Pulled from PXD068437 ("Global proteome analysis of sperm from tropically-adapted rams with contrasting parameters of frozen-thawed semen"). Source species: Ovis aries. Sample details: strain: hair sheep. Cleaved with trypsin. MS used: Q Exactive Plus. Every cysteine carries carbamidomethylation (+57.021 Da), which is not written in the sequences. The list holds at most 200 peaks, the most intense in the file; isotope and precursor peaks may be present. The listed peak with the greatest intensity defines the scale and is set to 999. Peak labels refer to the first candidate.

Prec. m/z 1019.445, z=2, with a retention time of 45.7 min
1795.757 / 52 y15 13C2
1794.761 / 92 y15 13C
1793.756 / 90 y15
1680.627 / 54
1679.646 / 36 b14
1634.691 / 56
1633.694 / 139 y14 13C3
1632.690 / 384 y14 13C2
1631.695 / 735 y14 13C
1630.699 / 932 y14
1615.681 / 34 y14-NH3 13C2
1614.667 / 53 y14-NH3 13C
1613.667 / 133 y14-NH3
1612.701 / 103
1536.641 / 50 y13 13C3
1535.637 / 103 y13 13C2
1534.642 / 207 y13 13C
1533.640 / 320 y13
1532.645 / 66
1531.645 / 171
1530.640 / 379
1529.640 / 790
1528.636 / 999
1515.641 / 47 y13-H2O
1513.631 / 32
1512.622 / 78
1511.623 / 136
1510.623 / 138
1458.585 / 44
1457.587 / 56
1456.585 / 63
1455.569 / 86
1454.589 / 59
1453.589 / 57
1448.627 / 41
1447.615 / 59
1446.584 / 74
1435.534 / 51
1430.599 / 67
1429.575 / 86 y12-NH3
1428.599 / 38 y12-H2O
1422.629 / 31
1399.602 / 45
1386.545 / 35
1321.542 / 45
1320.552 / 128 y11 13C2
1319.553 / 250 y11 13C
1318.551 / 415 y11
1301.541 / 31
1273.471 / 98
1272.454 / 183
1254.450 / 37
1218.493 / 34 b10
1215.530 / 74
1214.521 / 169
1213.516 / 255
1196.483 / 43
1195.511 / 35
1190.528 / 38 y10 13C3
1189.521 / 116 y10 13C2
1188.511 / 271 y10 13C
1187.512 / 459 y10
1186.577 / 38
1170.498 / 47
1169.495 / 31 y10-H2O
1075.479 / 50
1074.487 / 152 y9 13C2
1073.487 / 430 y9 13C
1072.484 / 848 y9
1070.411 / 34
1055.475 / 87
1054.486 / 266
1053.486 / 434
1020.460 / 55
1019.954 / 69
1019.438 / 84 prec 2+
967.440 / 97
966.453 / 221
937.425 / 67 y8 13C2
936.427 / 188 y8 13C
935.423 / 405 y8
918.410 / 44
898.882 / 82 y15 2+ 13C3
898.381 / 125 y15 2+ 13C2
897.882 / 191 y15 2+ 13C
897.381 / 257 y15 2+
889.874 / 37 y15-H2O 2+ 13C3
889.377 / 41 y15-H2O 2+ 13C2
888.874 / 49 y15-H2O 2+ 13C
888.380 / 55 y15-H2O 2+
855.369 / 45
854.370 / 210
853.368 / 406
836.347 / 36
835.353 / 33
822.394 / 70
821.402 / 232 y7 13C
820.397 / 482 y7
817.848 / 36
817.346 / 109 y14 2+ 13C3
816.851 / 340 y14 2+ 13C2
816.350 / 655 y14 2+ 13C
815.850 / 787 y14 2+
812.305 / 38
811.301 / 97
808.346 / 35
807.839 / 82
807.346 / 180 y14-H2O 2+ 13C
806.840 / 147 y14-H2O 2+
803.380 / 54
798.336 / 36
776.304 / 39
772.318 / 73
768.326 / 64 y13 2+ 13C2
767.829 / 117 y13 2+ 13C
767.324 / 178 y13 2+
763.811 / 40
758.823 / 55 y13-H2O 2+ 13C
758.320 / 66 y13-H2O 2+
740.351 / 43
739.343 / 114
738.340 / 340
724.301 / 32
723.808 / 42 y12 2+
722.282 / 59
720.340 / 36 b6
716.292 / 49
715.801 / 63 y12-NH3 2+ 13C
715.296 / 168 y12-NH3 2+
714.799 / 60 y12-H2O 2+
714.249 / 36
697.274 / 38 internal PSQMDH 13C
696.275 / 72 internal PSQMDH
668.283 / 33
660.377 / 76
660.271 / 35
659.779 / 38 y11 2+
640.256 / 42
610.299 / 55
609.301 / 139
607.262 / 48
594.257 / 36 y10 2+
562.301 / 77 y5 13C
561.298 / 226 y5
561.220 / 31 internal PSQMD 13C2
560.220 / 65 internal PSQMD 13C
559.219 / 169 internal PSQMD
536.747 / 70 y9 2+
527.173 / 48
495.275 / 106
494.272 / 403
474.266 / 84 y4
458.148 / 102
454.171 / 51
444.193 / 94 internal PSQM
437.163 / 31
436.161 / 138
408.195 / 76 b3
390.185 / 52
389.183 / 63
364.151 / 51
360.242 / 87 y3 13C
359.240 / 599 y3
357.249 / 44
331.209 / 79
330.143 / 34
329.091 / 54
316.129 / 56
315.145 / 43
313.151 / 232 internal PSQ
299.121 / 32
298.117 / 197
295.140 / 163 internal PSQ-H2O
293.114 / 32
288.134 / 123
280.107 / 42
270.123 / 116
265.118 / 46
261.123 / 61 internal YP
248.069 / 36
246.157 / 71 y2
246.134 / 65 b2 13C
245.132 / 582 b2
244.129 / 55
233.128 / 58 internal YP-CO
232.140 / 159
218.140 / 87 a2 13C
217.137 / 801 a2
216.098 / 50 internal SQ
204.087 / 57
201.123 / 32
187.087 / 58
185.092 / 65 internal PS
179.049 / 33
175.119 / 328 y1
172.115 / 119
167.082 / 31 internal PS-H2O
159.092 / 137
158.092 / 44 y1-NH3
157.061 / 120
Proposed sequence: MLYPSQMDHDCVSDLAR
Assignment confidence: 99%
Modified residues: only the fixed ones
Bond coverage: 14 of 16
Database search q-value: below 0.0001
Stretches of unproven order: M1-L2, C11-V12